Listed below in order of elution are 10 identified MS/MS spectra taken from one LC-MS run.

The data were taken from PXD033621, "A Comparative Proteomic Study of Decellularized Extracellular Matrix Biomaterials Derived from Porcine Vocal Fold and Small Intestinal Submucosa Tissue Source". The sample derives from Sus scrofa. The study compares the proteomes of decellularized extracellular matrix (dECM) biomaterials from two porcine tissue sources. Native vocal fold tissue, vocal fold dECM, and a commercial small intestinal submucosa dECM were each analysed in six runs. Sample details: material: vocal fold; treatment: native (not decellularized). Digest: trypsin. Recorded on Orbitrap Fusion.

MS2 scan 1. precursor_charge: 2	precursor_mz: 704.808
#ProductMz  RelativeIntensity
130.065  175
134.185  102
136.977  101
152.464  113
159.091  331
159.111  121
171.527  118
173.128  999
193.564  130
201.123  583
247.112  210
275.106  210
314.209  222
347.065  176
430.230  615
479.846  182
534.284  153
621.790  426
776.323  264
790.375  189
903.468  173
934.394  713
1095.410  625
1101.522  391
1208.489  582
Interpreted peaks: 430.23 -> y4, 776.32 -> y7 +C[+58.0055]GQ, 934.39 -> y9 +GT, 1095.41 -> y10 +C[+58.0055], 1208.49 -> y11 +L, 201.12 -> b2 +TV, 314.21 -> b3 +L, 173.13 -> a2, 247.11 -> internal LC[+58.0055]-CO, 275.11 -> internal LC[+58.0055]
Best hit: TVLC[+58.0055]GTC[+58.0055]GQPADK
Posterior probability: 90%

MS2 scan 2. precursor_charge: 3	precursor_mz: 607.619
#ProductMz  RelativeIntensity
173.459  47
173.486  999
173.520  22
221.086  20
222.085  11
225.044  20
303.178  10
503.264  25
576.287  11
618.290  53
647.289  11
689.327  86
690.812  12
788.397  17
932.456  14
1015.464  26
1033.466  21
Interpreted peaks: 303.18 -> y2 +QR, 503.26 -> y4 +AE, 618.29 -> y5 +D, 689.33 -> y6 +A, 788.40 -> y7 +V, 932.46 -> y9 +GS, 647.29 -> b5, 1033.47 -> b9, 1015.46 -> b9-H2O
Best hit: KQC[+58.0055]QTLEGSVADAEQR
Posterior probability: 90%

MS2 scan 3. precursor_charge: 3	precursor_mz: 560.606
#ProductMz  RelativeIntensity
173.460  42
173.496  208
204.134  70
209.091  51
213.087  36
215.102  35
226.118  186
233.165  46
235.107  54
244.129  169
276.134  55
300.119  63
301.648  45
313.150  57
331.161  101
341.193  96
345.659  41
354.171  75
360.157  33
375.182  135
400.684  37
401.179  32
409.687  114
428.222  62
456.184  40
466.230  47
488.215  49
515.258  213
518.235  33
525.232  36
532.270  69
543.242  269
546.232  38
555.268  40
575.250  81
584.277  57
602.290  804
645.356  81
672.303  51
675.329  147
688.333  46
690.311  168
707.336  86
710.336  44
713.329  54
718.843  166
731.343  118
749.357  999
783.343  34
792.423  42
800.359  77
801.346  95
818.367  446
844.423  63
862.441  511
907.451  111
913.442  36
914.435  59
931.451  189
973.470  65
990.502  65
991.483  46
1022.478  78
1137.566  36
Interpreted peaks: 204.13 -> y2 +GK, 341.19 -> y3 +H, 515.26 -> y5 +SS, 602.29 -> y6 +S, 301.65 -> y6++, 749.36 -> y7 +F, 375.18 -> y7++, 862.44 -> y8 +L, 990.50 -> y9 +Q, 1137.57 -> y10 +F, 675.33 -> y12++ +PD, 718.84 -> y13++ +S, 244.13 -> b2 +DK, 331.16 -> b3 +S, 543.24 -> b5 +PD, 690.31 -> b6 +F, 345.66 -> b6++, 818.37 -> b7 +Q, 409.69 -> b7++, 931.45 -> b8 +L, 466.23 -> b8++, 584.28 -> y6-H2O, 731.34 -> y7-H2O, 973.47 -> y9-NH3, 710.34 -> y13-NH3++, 226.12 -> b2-H2O, 313.15 -> b3-H2O, 525.23 -> b5-H2O, 672.30 -> b6-H2O, 800.36 -> b7-H2O, 801.35 -> b7-NH3, 400.68 -> b7-H2O++, 401.18 -> b7-NH3++, 913.44 -> b8-H2O, 213.09 -> internal PD, 235.11 -> internal FS, 276.13 -> internal FQ, 300.12 -> internal SPD, 360.16 -> internal PDF, 488.22 -> internal PDFQ
Best hit: DKSPDFQLFSSSHGK
Posterior probability: 99%

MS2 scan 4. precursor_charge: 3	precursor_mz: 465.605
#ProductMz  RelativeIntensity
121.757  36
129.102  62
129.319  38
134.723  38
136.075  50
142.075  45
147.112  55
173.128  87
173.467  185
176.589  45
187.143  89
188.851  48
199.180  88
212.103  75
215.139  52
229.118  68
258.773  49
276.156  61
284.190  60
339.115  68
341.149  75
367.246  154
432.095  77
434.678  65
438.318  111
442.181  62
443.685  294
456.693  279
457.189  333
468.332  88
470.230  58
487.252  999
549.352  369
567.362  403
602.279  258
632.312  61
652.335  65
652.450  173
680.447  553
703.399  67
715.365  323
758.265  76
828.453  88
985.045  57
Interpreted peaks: 147.11 -> y1 +K, 276.16 -> y2 +E, 487.25 -> y4 +PN, 602.28 -> y5 +D, 715.37 -> y6 +L, 828.45 -> y7 +L, 367.25 -> b3 +RPL, 567.36 -> b5 +VT, 680.45 -> b6 +L, 129.10 -> y1-H2O, 470.23 -> y4-NH3, 549.35 -> b5-H2O, 652.45 -> a6, 187.14 -> internal TL-CO, 212.10 -> internal PN, 215.14 -> internal TL, 229.12 -> internal LD
Best hit: RPLVTLLDPNEK
Posterior probability: 99%

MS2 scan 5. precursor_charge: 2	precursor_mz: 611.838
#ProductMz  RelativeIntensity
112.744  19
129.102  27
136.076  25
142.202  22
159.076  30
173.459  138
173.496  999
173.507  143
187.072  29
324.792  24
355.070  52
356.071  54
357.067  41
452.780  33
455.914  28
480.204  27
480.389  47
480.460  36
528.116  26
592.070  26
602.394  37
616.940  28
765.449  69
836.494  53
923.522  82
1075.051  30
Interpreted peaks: 602.39 -> y6, 765.45 -> y7 +Y, 836.49 -> y8 +A, 923.52 -> y9 +S, 187.07 -> b2 +GE, 129.10 -> y1-H2O, 159.08 -> a2, 136.08 -> immonium Y
Best hit: GELSAYASVVVK
Posterior probability: 90%

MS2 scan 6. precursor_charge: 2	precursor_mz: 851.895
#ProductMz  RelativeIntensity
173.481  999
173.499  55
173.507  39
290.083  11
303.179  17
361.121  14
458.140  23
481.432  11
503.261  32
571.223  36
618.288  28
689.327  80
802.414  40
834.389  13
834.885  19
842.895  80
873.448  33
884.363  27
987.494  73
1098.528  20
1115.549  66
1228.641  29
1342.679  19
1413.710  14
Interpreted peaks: 303.18 -> y2 +QR, 503.26 -> y4 +AE, 618.29 -> y5 +D, 689.33 -> y6 +A, 802.41 -> y7 +I, 873.45 -> y8 +A, 987.49 -> y9 +N, 1115.55 -> y10 +Q, 1228.64 -> y11 +L, 1342.68 -> y12 +N, 1413.71 -> y13 +A, 290.08 -> b2 +QC[+58.0055], 361.12 -> b3 +A, 1098.53 -> y10-NH3, 458.14 -> b4-NH3, 571.22 -> b5-NH3, 884.36 -> b8-NH3, 842.90 -> prec-H2O++
Best hit: QC[+58.0055]ANLQNAIADAEQR
Posterior probability: 99%

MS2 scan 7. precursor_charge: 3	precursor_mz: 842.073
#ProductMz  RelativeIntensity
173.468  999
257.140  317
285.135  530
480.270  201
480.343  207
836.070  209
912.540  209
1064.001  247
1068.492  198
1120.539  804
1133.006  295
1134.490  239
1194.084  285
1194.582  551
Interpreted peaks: 1064.00 -> y17++, 1120.54 -> y18++ +L, 1194.08 -> y19++ +F, 285.14 -> b2 +HF, 1068.49 -> b17++, 1133.01 -> b18++ +E, 257.14 -> a2, 836.07 -> prec-H2O+++, 1194.58 -> y19++ isotope
Best hit: HFLEELLTTQC[+58.0055]DRFSQEEIK
Posterior probability: 90%

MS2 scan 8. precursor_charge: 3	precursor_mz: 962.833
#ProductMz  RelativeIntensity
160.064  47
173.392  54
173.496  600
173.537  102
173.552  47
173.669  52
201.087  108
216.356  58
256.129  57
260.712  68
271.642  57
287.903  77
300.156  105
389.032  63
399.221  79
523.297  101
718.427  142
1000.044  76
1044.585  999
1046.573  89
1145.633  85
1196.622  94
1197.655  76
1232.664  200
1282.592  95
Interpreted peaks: 718.43 -> y6, 1044.59 -> y10, 1145.63 -> y11 +T, 1232.66 -> y12 +S, 201.09 -> b2 +AE, 300.16 -> b3 +V, 399.22 -> b4 +V, 1282.59 -> b12-H2O, 256.13 -> internal PAS
Best hit: AEVVDQQDNTLSLQLSTPASAPIGLYR
Posterior probability: 90%

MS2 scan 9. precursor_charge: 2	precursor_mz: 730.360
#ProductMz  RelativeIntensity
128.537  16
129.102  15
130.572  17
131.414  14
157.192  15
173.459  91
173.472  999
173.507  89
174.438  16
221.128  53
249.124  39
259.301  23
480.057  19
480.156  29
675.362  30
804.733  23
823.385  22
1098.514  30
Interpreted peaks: 675.36 -> y6, 249.12 -> b2 +TF, 1098.51 -> b9, 129.10 -> y1-H2O, 221.13 -> a2
Best hit: TFLC[+58.0055]YVIEAQSK
Posterior probability: 90%

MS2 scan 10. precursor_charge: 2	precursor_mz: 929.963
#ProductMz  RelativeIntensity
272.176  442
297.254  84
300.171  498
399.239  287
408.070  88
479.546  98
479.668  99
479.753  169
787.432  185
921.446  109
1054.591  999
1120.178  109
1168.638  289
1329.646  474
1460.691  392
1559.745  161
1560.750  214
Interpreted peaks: 787.43 -> y7, 1054.59 -> y10 +PGL, 1168.64 -> y11 +N, 1329.65 -> y12 +C[+58.0055], 1460.69 -> y13 +M, 1559.75 -> y14 +V, 300.17 -> b2 +WL, 399.24 -> b3 +V, 272.18 -> a2, 921.45 -> prec-NH3++, 1560.75 -> y14 isotope
Best hit: WLVMC[+58.0055]NPGLAEVIAER
Posterior probability: 90%